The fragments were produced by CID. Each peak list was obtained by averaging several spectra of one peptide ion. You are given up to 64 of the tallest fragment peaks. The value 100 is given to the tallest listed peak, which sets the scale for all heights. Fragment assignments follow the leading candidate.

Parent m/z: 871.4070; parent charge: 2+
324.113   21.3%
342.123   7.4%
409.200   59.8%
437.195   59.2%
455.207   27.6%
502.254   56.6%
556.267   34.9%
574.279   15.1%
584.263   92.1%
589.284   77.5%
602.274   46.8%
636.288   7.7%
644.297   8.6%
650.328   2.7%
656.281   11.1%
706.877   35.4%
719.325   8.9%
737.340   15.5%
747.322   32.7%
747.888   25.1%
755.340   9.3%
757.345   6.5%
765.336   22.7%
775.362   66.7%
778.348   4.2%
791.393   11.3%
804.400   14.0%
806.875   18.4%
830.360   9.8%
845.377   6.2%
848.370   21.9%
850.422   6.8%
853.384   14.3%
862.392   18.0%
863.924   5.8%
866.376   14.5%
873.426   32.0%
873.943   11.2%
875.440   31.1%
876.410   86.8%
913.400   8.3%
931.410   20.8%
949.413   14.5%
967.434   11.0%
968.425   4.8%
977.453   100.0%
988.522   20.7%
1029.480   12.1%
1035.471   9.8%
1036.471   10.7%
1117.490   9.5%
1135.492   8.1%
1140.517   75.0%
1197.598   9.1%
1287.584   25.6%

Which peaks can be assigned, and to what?
y(4) 502.254; y(5) 589.284; y(6) 775.362; y(7) 876.410; y(8) 977.453; y(9) 1140.517; y(10) 1287.584; y(10) 2+ 644.297; y(13) 2+ 806.875; b(3) 342.123; b(4) 455.207; b(5) 602.274; b(6) 765.336; b(7) 866.376; b(8) 967.434; y(6)-H2O 757.345; b(3)-H2O 324.113; b(4)-H2O 437.195; b(5)-H2O 584.263; b(6)-H2O 747.322; b(7)-H2O 848.370; b(8)-H2O 949.413; b(9)-H2O 1135.492; a(5) 574.279; a(6) 737.340; p-H2O 2+ 862.392; int(PDLFY) 636.288; b(8) 13C 968.425

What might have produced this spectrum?
EPDLFYTTWSPTER
Assignment confidence: secure, 99%

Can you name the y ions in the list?
y4, y5, y6, y7, y8, y9, y10 and y13.

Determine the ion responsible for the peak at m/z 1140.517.
m/z: 1140.517 | Ion: y(9) | Description: the last 9 residues (YTTWSPTER), charge 1+